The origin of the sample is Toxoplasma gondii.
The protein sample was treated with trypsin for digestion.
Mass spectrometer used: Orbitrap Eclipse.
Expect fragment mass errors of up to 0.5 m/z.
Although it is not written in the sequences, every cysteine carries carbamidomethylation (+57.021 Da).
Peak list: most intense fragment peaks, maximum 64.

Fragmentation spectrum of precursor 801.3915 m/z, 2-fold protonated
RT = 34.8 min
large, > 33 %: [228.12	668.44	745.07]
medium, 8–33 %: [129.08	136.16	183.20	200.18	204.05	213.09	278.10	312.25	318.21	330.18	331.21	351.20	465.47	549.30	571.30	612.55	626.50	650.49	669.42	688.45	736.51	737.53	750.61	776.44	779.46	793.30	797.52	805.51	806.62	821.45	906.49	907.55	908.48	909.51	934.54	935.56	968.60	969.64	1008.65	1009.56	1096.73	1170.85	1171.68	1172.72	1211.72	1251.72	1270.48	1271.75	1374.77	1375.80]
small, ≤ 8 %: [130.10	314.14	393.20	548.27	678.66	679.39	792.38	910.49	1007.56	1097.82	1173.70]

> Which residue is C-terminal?
K = lysine.

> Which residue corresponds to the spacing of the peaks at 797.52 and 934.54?
The gap equals 137.02 and corresponds to histidine (H), which has a residue mass of 137.06.

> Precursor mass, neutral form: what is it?
Computed: 1600.768 Da. Method: (m/z − 1.00728) × 2.

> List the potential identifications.
INYDKYHPGYFGK - firm

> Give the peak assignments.
Imm-Y = 136.16, a2 = 200.18, b2 = 228.12, y3 = 351.20, y5 = 571.30, b10++ = 626.50, y6 = 668.44, y6 13C = 669.42, y12++ = 745.07, b6-H2O = 779.46, p-H2O++ = 792.38, b6 = 797.52, y7 = 805.51, y7 13C = 806.62, b7 = 934.54, b7 13C = 935.56, y8 = 968.60, y8 13C = 969.64, y9 = 1096.73, y9 13C = 1097.82, y10 = 1211.72, b10 = 1251.72, y11 = 1374.77, y11 13C = 1375.80

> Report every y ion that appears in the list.
y3, y5, y6, y7, y8, y9, y10, y11 and y12.

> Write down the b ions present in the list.
b2, b6, b7 and b10.